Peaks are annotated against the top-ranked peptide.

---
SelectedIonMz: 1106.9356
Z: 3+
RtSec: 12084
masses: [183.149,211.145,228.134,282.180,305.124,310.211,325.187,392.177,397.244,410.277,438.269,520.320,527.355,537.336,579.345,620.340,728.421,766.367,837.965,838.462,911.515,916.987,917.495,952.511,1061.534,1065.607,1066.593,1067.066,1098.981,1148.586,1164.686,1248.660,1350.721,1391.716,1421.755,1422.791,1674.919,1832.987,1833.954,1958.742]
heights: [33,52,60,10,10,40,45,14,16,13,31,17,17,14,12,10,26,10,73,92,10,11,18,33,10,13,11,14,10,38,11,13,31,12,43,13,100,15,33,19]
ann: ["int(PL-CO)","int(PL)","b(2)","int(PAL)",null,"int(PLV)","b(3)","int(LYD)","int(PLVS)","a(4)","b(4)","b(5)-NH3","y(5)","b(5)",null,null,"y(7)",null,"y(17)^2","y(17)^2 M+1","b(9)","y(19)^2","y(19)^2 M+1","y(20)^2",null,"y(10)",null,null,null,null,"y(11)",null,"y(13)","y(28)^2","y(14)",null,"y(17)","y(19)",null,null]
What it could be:
1) LNPLVSSLSLYDIAGTPGVAADVSHINSPALVK (0.90)
Elemental formula: C149H244N38O47
Calculated monoisotopic mass: 3317.7871 Da
Cleavages seen: 14 of 32
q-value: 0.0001

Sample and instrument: Digestion was done with trypsin. The instrument was Q Exactive.